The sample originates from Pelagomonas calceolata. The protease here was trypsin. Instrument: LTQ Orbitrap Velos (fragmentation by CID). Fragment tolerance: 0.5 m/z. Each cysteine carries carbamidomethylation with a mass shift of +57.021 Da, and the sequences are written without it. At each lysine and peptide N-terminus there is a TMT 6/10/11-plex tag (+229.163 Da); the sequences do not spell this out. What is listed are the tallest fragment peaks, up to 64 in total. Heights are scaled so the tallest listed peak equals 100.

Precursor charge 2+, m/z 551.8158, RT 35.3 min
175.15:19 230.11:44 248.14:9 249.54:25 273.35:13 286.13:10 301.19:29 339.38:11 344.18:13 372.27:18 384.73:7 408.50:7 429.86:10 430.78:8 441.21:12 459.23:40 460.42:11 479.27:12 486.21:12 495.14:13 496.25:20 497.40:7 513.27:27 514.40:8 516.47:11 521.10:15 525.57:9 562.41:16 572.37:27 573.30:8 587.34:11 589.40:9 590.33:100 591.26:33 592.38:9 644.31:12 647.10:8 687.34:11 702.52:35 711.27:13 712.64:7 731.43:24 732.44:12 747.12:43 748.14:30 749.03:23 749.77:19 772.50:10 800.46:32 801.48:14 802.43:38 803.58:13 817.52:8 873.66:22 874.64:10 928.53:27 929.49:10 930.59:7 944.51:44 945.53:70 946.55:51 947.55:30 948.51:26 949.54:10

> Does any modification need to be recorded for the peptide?
No, none to report.

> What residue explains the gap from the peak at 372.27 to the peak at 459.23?
A residue mass of 87.03, that of serine (S), matches the observed gap of 86.96.

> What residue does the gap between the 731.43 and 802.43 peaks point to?
A gap of 71.00 fits alanine (A), residue mass 71.04.

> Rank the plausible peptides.
AASMPLQR [0.99]

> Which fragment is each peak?
175.15 -> y1, 286.13 -> y2-NH3, 301.19 -> b1, 344.18 -> a2, 372.27 -> b2, 441.21 -> b3-H2O, 459.23 -> b3, 460.42 -> b3 isotope, 496.25 -> y4-NH3, 497.40 -> y4-NH3 isotope, 513.27 -> y4, 514.40 -> y4 isotope, 572.37 -> b4-H2O, 590.33 -> b4, 591.26 -> b4 isotope, 644.31 -> y5, 687.34 -> b5, 731.43 -> y6, 732.44 -> y6 isotope, 772.50 -> a6, 800.46 -> b6, 801.48 -> b6 isotope, 802.43 -> y7, 803.58 -> y7 isotope, 928.53 -> b7, 929.49 -> b7 isotope

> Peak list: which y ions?
y1, y4, y5, y6 and y7.

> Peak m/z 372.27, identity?
mz=372.27; ion=b2; description=the first 2 residues (AA), charge 1+

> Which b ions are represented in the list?
b1, b2, b3, b4, b5, b6 and b7.